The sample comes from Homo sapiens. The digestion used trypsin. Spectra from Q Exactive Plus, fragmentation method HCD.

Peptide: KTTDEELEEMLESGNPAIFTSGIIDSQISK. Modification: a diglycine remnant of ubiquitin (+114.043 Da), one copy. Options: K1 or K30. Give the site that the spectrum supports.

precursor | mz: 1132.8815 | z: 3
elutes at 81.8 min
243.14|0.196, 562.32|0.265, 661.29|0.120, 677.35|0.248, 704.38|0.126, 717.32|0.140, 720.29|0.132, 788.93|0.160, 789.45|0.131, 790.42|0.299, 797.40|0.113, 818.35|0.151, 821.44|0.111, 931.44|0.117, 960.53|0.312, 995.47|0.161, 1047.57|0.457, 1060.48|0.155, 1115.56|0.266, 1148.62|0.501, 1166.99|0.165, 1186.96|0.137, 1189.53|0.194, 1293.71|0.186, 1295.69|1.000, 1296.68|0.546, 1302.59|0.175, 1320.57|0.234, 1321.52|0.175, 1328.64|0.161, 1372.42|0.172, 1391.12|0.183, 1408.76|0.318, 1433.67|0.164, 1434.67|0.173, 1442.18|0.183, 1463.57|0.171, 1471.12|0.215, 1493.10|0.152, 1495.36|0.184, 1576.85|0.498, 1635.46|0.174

The modification is placed on K1, which gives K(gg)TTDEELEEMLESGNPAIFTSGIIDSQISK. A fit to y10 at 1047.57, y11 at 1148.62 and y12 at 1295.69 is obtained with K1 and not with K30.

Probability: 99%
Fragment annotation:
562.32,y5
677.35,y6
790.42,y7
960.53,y9
1047.57,y10
1148.62,y11
1295.69,y12
1408.76,y13
1576.85,y15
788.93,y15^2
818.35,b6
931.44,b7
1060.48,b8
1189.53,b9
1320.57,b10
1433.67,b11
717.32,b11^2
243.14,int. EL
1434.67,b11 M+1